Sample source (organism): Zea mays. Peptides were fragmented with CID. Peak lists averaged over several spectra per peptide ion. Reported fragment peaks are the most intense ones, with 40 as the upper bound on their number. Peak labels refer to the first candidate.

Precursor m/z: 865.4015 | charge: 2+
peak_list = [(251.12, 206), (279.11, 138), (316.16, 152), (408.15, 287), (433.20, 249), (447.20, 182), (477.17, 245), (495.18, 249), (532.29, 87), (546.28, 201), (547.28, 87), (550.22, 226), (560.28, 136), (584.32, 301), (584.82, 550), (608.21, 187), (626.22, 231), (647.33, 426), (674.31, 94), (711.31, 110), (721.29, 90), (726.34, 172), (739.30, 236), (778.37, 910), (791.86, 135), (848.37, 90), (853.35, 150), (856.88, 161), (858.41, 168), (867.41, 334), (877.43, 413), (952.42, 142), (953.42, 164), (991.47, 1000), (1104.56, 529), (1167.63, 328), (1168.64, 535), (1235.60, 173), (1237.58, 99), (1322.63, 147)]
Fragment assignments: 433.20 is y(3); 546.28 is y(4); 647.33 is y(5); 778.37 is y(6); 877.43 is y(7); 991.47 is y(8); 1104.56 is y(9); 1235.60 is y(10); 1322.63 is y(11); 726.34 is y(12)^2+; 791.86 is y(13)^2+; 279.11 is b(2); 408.15 is b(3); 495.18 is b(4); 626.22 is b(5); 739.30 is b(6); 853.35 is b(7); 952.42 is b(8); 477.17 is b(4)-H2O; 608.21 is b(5)-H2O; 721.29 is b(6)-H2O; 251.12 is a(2); 711.31 is a(6); 547.28 is y(4) M+1; 953.42 is b(8) M+1
Best match: FMESMINVMTLEER
Estimated confidence: 99%
Mods: none | Elemental formula: C73H120N18O24S3 | Monoisotopic mass: 1728.7885 Da | Share of listed intensity explained: 67% | Bond coverage: 11 of 13 | Residues whose order the peaks leave open: E12-R14